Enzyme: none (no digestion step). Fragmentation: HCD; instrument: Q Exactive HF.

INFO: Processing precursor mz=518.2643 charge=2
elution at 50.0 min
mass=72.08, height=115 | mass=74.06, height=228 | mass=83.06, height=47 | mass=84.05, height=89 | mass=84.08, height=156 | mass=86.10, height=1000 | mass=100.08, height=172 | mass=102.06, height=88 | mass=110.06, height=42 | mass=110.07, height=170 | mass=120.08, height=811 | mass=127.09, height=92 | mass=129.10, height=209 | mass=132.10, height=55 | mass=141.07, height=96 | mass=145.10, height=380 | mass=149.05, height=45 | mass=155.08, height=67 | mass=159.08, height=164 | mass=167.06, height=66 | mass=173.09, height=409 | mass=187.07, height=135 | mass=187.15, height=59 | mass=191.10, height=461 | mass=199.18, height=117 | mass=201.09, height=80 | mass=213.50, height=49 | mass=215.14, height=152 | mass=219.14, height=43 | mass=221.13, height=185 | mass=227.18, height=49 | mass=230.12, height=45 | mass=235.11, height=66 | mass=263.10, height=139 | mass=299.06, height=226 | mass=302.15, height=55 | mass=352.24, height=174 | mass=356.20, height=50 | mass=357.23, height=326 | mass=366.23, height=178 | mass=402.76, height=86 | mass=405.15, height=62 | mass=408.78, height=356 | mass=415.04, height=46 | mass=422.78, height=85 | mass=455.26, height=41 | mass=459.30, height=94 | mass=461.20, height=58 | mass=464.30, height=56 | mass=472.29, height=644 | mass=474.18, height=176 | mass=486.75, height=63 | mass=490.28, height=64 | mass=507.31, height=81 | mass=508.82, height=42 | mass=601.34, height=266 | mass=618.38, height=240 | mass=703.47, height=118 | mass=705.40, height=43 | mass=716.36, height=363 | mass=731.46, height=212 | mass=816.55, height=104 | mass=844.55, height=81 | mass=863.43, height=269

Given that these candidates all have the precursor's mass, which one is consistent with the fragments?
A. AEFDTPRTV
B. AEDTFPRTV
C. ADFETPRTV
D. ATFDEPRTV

Best fit: D

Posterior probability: 99%
Interpreted peaks: {"72.08": "Imm-V", "74.06": "Imm-T", "84.05": "Imm-E-H2O", "100.08": "y1-H2O", "102.06": "Imm-E", "120.08": "Imm-F", "145.10": "a2", "155.08": "b2-H2O", "173.09": "b2", "219.14": "y2", "302.15": "b3-H2O", "357.23": "y3-H2O", "455.26": "y4-NH3", "472.29": "y4", "601.34": "y5", "716.36": "y6", "863.43": "y7"}